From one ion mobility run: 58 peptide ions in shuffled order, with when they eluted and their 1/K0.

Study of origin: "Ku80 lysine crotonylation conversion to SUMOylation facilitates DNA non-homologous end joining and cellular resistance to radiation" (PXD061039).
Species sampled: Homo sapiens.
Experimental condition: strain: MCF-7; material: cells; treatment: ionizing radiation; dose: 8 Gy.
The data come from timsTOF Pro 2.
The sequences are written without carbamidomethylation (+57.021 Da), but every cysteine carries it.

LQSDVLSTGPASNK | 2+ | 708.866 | 17.4 min | 0.997
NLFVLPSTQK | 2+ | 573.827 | 53.0 min | 0.900
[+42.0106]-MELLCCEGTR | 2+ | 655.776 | 57.4 min | 0.958
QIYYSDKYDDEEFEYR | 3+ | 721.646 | 33.7 min | 0.909
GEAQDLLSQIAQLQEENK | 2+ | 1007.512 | 69.7 min | 1.177
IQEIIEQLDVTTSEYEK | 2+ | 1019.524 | 73.2 min | 1.204
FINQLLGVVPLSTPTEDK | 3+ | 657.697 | 75.5 min | 0.985
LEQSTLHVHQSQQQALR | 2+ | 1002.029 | 7.8 min | 1.173
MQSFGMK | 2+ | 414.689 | 11.0 min | 0.772
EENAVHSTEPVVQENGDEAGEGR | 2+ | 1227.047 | 11.4 min | 1.220
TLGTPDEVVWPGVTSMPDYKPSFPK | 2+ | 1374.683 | 68.4 min | 1.352
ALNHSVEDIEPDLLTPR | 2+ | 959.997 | 45.3 min | 1.201
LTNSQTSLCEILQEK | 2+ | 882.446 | 44.3 min | 1.125
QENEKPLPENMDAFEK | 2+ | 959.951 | 27.4 min | 1.140
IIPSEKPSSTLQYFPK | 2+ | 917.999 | 35.4 min | 1.162
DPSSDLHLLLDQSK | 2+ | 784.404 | 48.9 min | 1.077
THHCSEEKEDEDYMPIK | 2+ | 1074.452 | 8.2 min | 1.192
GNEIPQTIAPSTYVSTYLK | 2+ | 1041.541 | 62.2 min | 1.240
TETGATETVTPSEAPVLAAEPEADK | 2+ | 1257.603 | 37.4 min | 1.337
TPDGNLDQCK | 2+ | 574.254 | 6.0 min | 0.885
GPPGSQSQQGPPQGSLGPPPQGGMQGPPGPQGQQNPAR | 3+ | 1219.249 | 30.1 min | 1.098
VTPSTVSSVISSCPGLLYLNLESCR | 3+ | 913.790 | 78.4 min | 1.040
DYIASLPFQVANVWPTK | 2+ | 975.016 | 81.5 min | 1.191
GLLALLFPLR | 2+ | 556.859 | 84.8 min | 0.897
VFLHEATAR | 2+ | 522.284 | 7.6 min | 0.869
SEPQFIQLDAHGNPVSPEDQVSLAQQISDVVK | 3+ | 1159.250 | 75.2 min | 1.173
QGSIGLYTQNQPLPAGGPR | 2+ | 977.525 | 36.4 min | 1.161
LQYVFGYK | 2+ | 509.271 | 33.3 min | 0.863
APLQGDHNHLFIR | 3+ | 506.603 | 17.2 min | 0.857
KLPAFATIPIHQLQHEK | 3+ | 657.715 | 34.8 min | 0.966
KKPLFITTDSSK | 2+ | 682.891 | 7.3 min | 0.980
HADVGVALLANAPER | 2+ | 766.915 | 32.3 min | 1.045
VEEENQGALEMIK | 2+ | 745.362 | 29.1 min | 1.007
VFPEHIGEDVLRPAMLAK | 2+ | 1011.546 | 50.0 min | 1.280
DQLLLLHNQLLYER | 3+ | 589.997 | 56.8 min | 0.833
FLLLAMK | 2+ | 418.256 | 51.5 min | 0.777
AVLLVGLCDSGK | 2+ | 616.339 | 42.1 min | 0.934
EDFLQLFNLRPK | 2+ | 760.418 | 71.0 min | 1.064
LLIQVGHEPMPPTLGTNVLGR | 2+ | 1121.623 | 61.8 min | 1.314
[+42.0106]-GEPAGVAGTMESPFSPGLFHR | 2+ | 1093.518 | 67.7 min | 1.331
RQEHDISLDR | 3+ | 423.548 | 4.4 min | 0.769
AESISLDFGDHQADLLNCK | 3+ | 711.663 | 51.6 min | 0.914
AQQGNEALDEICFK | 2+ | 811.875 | 37.0 min | 1.067
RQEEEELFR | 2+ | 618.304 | 10.9 min | 0.941
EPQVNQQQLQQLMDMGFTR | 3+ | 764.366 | 71.0 min | 1.007
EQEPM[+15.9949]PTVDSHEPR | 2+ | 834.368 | 7.1 min | 1.069
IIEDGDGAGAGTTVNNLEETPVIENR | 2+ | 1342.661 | 45.6 min | 1.327
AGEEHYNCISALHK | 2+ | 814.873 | 8.5 min | 1.053
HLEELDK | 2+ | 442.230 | 2.5 min | 0.809
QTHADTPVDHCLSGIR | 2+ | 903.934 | 13.1 min | 1.106
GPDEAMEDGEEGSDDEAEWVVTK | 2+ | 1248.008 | 42.7 min | 1.259
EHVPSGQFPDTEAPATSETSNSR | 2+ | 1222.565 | 19.8 min | 1.255
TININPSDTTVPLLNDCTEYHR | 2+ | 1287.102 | 53.8 min | 1.333
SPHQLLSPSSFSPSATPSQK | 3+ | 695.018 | 29.7 min | 0.895
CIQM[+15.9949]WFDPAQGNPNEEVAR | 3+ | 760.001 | 32.4 min | 0.917
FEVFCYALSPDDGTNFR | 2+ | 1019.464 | 67.6 min | 1.196
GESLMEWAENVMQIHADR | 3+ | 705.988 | 79.0 min | 0.934
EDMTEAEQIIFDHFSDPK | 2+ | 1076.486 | 70.1 min | 1.243